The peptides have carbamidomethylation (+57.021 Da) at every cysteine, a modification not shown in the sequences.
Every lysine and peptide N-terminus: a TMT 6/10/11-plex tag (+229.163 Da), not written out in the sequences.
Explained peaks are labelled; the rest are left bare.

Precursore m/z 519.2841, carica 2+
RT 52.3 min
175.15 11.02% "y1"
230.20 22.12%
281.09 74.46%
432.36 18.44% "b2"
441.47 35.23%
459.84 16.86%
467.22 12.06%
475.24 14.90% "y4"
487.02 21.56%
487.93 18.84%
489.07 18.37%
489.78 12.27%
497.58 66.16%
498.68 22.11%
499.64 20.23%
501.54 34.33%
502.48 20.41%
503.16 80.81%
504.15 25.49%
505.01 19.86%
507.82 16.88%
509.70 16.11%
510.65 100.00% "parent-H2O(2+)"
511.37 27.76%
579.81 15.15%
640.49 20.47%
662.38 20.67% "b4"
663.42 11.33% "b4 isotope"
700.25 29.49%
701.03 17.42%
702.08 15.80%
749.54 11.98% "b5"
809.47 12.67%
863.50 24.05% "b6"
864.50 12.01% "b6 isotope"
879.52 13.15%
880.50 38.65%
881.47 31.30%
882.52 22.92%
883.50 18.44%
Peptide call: TTMVSNR, probability 90%
Modified residues: only the fixed ones
Precursor error: -0.2 ppm
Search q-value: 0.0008
Protein: Tyrosine-protein phosphatase non-receptor type 13 (PTPN13, Q12923)
Protein positions: 2330-2336
Measured neutral mass: 1036.554 Da
Residues whose order the peaks leave open: T1-T2

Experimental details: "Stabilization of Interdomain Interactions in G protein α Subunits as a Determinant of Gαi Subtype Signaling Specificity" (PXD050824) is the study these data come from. Taxonomy: Homo sapiens. The peptides result from digestion with trypsin. The peptide ions were fragmented by CID; the mass spectrometer was Orbitrap Fusion. Fragment m/z values are accurate only to about 0.5.